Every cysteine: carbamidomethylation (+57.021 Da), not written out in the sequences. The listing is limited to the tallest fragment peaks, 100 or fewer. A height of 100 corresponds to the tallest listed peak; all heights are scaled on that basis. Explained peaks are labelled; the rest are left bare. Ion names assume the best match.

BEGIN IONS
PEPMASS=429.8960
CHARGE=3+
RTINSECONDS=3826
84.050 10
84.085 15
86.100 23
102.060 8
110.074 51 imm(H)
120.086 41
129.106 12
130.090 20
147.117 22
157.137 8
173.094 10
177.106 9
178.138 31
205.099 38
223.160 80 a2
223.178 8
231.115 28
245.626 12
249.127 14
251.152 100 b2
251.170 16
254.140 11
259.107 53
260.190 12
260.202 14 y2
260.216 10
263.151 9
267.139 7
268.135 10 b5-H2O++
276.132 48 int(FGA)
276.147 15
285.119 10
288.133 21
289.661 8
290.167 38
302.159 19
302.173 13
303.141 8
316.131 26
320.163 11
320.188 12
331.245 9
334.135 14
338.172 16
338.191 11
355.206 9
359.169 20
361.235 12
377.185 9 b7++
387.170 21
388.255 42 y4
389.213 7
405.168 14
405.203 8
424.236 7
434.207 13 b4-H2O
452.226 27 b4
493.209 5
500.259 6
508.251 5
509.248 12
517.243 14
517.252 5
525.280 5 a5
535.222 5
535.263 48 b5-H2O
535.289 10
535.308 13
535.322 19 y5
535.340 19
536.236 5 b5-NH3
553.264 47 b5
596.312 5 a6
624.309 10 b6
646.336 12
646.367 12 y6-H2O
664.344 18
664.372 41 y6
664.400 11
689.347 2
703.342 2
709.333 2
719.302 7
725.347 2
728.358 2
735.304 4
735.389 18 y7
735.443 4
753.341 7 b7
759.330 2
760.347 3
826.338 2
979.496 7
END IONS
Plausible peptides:
1. HISNTAEFGAIK: very high, 99%
PTMs: none; Formula: C57H90N16O18; Calculated monoisotopic mass: 1286.6619 Da; Error: +3.3 ppm; Explained intensity: 40%; Organism: Helicobacter pylori; Order taken from the database: H1-I2, S3-N4, G9-A10, I11-K12

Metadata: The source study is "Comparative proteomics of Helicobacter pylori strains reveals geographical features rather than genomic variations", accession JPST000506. Conditions of this sample: organism: Helicobacter pylori. Proteins were subjected to digestion with trypsin.